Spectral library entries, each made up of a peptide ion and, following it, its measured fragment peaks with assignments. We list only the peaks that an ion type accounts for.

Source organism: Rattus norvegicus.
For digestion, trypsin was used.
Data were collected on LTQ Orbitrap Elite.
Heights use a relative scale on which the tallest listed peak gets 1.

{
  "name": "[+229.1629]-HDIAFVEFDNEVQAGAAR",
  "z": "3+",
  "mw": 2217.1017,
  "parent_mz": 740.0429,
  "peak_mz": [101.07, 102.05, 110.07, 120.08, 158.09, 175.12, 201.12, 219.11, 219.15, 229.12, 229.13, 230.08, 230.17, 241.63, 244.09, 246.16, 247.14, 263.10, 298.17, 317.19, 333.69, 359.12, 367.23, 374.21, 377.15, 407.23, 456.76, 482.26, 506.19, 521.28, 556.28, 567.34, 573.31, 595.34, 638.38, 666.38, 672.38, 783.41, 785.45, 801.42, 813.44, 884.52, 912.51, 915.46, 1013.47, 1030.49, 1041.55, 1160.53, 1177.56, 1288.59, 1289.58, 1306.60],
  "height": [0.037, 0.127, 0.069, 1.000, 0.053, 0.236, 0.042, 0.037, 0.066, 0.098, 0.056, 0.058, 0.166, 0.055, 0.079, 0.065, 0.045, 0.050, 0.249, 0.038, 0.361, 0.058, 0.093, 0.188, 0.044, 0.182, 0.043, 0.444, 0.053, 0.066, 0.082, 0.041, 0.387, 0.316, 0.053, 0.933, 0.403, 0.045, 0.138, 0.125, 0.683, 0.047, 0.208, 0.231, 0.046, 0.232, 0.158, 0.045, 0.172, 0.036, 0.071, 0.125],
  "annotation": ["immonium Q", "immonium E", "immonium H", "immonium F", "y(1)-NH3", "y(1)", "internal-DI-CO", "internal-AF", "internal-FV-CO", "internal-DI", "y(2)-NH3", "internal-DN", "whole tag", "b(2)++", "internal-NE", "y(2)", "internal-FV", "internal-FD", "b(3)++", "y(3)", "b(4)++", "internal-DNE", "b(1)", "y(4)", "internal-FDN", "b(5)++", "b(6)++", "b(2)", "internal-EFDN", "b(7)++", "y(6)-NH3", "a(3)", "y(6)", "b(3)", "a(4)", "b(4)", "y(7)", "y(8)-H2O", "a(5)", "y(8)", "b(5)", "a(6)", "b(6)", "y(9)", "y(10)-NH3", "y(10)", "b(7)", "y(11)-NH3", "y(11)", "y(12)-H2O", "y(12)-NH3", "y(12)"]
}
Assignment confidence: 0.99